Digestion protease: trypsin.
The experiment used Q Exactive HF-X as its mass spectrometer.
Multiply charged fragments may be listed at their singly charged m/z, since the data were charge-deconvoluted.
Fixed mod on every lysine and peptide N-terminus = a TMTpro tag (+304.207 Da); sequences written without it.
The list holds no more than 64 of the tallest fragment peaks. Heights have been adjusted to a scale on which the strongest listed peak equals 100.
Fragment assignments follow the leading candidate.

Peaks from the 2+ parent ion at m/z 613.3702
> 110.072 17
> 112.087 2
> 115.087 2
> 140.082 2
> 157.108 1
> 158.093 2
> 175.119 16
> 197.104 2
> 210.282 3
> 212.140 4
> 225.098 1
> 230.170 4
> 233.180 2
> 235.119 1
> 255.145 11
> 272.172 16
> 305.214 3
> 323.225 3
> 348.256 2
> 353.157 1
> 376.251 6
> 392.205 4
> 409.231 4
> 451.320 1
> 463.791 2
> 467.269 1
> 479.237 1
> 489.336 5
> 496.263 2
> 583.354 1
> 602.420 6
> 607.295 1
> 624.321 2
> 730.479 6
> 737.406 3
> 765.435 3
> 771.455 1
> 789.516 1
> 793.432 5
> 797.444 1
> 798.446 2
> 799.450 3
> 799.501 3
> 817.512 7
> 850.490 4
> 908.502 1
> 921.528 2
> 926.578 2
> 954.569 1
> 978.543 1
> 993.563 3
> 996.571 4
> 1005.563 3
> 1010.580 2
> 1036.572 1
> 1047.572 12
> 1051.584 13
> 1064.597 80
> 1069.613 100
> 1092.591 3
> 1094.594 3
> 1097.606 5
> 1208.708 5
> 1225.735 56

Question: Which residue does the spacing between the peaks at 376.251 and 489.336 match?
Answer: The observed gap, 113.085, agrees with the residue mass of leucine or isoleucine (L/I), 113.084.

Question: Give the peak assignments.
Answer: 110.072 immonium H, 112.087 immonium R-NH3, 157.108 y(1)-H2O, 158.093 y(1)-NH3, 175.119 y(1), 255.145 y(2)-NH3, 272.172 y(2), 305.214 tag ion, 348.256 a(1), 353.157 internal-QSH, 376.251 b(1), 392.205 y(3)-NH3, 409.231 y(3), 479.237 y(4)-NH3, 489.336 b(2), 496.263 y(4), 602.420 b(3), 607.295 y(5)-NH3, 624.321 y(5), 730.479 b(4), 737.406 y(6), 789.516 a(5), 799.501 b(5)-H2O, 817.512 b(5), 850.490 y(7), 926.578 a(6), 954.569 b(6), 1225.735 precursor

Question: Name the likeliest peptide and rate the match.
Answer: ALLQSHPR (prob. 99%)

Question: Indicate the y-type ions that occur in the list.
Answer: y1, y2, y3, y4, y5, y6 and y7.